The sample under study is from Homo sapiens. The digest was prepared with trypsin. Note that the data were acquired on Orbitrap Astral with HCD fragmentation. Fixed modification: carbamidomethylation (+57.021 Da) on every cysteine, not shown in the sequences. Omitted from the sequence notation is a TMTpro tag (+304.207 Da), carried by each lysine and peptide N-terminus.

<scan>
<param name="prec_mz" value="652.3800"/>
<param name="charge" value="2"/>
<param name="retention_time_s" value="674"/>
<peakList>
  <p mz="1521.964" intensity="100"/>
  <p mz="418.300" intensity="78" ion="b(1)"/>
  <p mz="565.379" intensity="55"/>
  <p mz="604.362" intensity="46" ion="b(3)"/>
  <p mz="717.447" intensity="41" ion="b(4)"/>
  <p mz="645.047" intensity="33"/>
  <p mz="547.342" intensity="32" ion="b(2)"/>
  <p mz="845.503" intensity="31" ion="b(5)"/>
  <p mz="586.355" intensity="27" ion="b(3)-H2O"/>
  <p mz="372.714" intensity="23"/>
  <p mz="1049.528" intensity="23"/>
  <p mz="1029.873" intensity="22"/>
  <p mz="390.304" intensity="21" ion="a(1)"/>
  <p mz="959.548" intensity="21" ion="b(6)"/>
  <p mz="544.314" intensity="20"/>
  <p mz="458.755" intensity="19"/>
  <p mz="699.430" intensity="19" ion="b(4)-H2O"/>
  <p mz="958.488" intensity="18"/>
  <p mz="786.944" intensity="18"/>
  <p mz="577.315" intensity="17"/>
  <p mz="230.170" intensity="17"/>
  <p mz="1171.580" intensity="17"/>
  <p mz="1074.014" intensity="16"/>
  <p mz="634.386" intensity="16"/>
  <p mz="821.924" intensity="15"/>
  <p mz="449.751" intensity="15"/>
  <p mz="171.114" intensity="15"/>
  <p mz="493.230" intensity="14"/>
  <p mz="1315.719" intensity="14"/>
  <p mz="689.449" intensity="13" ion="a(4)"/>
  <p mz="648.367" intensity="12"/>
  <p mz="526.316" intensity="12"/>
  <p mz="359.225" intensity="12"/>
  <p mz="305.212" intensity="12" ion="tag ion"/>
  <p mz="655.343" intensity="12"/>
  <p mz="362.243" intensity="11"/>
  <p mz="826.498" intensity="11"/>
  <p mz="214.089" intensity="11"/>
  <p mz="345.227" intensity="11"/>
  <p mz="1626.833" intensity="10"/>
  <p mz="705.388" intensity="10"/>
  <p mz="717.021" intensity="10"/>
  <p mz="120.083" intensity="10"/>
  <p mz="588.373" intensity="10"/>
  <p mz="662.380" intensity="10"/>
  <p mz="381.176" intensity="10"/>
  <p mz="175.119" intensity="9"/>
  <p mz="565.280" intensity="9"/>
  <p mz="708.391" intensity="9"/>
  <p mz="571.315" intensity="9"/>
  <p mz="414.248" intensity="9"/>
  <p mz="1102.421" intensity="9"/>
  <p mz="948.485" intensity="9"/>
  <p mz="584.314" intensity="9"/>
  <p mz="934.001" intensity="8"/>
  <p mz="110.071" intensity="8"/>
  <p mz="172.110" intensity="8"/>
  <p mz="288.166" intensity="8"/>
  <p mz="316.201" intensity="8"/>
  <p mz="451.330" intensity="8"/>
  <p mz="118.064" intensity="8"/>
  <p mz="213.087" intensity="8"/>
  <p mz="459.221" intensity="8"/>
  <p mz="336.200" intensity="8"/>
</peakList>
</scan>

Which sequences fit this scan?
IEGLQNLVN
Match confidence: firm, 98%

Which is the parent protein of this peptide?
Protein phosphatase 1 regulatory subunit 7 (PPP1R7, Q15435), residues 245 to 253.

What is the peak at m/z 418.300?
m/z 418.300 represents b(1), namely the first residue (I), charge 1+.